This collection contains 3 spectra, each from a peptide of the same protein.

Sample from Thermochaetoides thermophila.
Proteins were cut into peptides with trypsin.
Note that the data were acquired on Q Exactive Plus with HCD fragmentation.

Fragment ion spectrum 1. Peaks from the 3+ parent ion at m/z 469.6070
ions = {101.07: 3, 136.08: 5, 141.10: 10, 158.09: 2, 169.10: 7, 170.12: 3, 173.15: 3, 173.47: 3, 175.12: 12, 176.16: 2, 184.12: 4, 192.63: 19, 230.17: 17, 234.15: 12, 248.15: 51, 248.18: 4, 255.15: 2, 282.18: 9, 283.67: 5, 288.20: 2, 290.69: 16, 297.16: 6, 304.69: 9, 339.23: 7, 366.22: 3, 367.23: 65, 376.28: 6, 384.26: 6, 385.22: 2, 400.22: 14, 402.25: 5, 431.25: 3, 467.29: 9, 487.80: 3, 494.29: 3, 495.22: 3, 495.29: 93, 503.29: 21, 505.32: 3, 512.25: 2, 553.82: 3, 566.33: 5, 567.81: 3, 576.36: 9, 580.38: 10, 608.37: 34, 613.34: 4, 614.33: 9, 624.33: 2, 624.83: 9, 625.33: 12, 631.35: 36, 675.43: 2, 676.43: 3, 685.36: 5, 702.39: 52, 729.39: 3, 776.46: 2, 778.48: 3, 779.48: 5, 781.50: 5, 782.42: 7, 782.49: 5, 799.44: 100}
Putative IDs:
- [+229.1629]-HQLPAQTNIR	very high, 99%
Fragment annotation: 101.07 (immonium Q); 141.10 (internal PA-CO); 158.09 (y1-NH3); 169.10 (internal PA); 175.12 (y1); 184.12 (b1^2); 230.17 (whole tag); 248.15 (b2^2); 282.18 (internal LPA); 288.20 (y2); 297.16 (internal PAQ); 304.69 (b3^2); 339.23 (a1); 367.23 (b1); 385.22 (y3-NH3); 400.22 (y7^2); 402.25 (y3); 467.29 (a2); 494.29 (b7-H2O^2); 495.29 (b2); 503.29 (y4); 512.25 (internal PAQTN); 580.38 (a3); 608.37 (b3); 613.34 (y5-H2O); 614.33 (y5-NH3); 625.33 (internal PAQTNI); 631.35 (y5); 685.36 (y6-NH3); 702.39 (y6); 776.46 (b5); 782.42 (y7-NH3); 799.44 (y7)
Further peaks fit a co-eluting peptide: [+229.1629]-HQAYVAEK[+229.1629] [z=3] - 376.28 (y1); 505.32 (y2); 566.33 (b3); 576.36 (y3); 675.43 (y4); 729.39 (b4)

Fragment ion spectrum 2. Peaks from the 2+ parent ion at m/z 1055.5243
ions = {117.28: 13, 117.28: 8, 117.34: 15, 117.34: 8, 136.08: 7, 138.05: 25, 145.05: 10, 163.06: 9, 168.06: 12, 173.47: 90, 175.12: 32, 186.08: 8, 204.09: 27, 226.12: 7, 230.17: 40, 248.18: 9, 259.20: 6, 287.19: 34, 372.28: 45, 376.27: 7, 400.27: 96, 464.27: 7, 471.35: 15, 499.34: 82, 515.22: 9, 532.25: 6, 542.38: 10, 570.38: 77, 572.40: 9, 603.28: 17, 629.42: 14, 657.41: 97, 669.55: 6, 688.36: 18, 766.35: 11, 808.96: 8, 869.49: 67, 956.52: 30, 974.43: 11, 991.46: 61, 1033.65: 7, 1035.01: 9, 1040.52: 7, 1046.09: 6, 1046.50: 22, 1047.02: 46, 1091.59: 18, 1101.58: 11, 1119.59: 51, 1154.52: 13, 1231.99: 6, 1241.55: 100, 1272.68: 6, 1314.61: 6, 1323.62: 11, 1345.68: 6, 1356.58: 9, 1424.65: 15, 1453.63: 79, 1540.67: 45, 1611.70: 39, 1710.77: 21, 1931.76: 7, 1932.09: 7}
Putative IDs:
- [+229.1629]-GIVASPDSYPQYANNER	very high, 99%
Fragment annotation: 136.08 (immonium Y); 175.12 (y1); 226.12 (internal PQ); 230.17 (whole tag); 259.20 (a1); 287.19 (b1); 372.28 (a2); 400.27 (b2); 471.35 (a3); 499.34 (b3); 515.22 (y4-NH3); 532.25 (y4); 542.38 (a4); 570.38 (b4); 603.28 (y5); 629.42 (a5); 657.41 (b5); 766.35 (y6); 869.49 (b7); 956.52 (b8); 974.43 (y8-NH3); 991.46 (y8); 1047.02 (prec-NH3^2); 1091.59 (a9); 1101.58 (b9-H2O); 1119.59 (b9); 1154.52 (y9); 1241.55 (y10); 1356.58 (y11); 1453.63 (y12); 1540.67 (y13); 1611.70 (y14); 1710.77 (y15)

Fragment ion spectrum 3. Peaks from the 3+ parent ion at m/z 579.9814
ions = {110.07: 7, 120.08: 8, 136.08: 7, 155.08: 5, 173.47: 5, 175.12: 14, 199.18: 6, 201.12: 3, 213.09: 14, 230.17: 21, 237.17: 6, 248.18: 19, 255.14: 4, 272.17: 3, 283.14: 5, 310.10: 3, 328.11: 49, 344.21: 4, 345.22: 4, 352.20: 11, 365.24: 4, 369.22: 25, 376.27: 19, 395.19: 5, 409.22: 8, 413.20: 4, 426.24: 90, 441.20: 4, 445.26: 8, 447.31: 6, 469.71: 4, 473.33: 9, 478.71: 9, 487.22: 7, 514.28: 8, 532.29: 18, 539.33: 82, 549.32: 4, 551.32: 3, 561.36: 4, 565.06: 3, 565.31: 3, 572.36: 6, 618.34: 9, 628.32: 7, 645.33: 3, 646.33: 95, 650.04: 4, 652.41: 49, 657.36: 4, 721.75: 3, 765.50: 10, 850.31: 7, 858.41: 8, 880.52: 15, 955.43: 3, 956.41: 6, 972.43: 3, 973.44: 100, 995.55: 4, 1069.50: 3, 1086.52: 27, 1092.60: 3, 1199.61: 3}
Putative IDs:
- [+229.1629]-NTSNPDDIILGPPR	very high, 99%
Fragment annotation: 155.08 (internal GP); 175.12 (y1); 213.09 (internal PD); 230.17 (whole tag); 255.14 (y2-NH3); 272.17 (y2); 328.11 (internal PDD); 344.21 (b1); 352.20 (y3-NH3); 369.22 (y3); 409.22 (y4-NH3); 426.24 (y4); 441.20 (internal PDDI); 445.26 (b2); 514.28 (b3-H2O); 532.29 (b3); 539.33 (y5); 618.34 (a4); 628.32 (b4-H2O); 646.33 (b4); 652.41 (y6); 765.50 (y7); 858.41 (b6); 880.52 (y8); 955.43 (b7-H2O); 956.41 (b7-NH3); 973.44 (b7); 995.55 (y9); 1069.50 (b8-NH3); 1086.52 (b8); 1092.60 (y10); 1199.61 (b9)

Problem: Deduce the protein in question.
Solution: Uncharacterized protein (CTHT_0033390, G0S5R9, Chaetomium thermophilum).

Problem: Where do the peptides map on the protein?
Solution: NTSNPDDIILGPPR (75-88), GIVASPDSYPQYANNER (505-521), HQLPAQTNIR (568-577).

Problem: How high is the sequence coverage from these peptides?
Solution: They cover 5% of the protein, 41 of its 885 residues.